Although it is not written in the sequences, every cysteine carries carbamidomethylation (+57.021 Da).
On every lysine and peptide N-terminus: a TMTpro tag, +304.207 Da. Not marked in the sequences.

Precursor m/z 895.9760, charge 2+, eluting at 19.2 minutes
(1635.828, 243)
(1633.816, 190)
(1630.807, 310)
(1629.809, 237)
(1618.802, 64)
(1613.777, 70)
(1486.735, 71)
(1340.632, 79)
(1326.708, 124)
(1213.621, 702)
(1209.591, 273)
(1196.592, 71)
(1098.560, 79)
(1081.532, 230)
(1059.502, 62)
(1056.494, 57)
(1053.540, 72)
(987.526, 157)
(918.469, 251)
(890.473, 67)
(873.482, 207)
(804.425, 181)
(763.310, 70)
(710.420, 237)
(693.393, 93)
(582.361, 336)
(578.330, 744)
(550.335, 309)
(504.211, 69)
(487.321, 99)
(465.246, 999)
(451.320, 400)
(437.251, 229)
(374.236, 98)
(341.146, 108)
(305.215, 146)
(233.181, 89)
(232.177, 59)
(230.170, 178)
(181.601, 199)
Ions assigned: y1 451.32, y2 582.36, y3 710.42, y4 873.48, y5 987.53, y7 1213.62, y8 1326.71, b1 465.25, b2 578.33, b4 804.43, b5 918.47, b6 1081.53, b7 1209.59, b8 1340.63, y3-17 693.39, y6-18 1098.56, y7-17 1196.59, a2 550.34, a5 890.47, a6 1053.54, int(PEN) 341.15, int(PENY) 504.21, int(PENYQM) 763.31, intact tag 305.22
Best candidate: CLPENYQMK
Match confidence: 0.99
Alternatives: none
Modified residues: only the fixed ones; Chemical formula: C66[13C]14H129N15[15N]4O22S2; Share of listed intensity explained: 73%; Cleavages seen: 7 of 8; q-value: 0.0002; Peptide ends: one end was not made by the enzyme; Stretches of unproven order: P3-E4

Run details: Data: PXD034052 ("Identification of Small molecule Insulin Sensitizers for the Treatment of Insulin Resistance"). The biological material was derived from Mus musculus. Conditions of this sample: multiplex: pooled TMTpro-16plex channels of mixed experimental conditions. The digesting enzyme was trypsin. Acquired on Orbitrap Eclipse with HCD.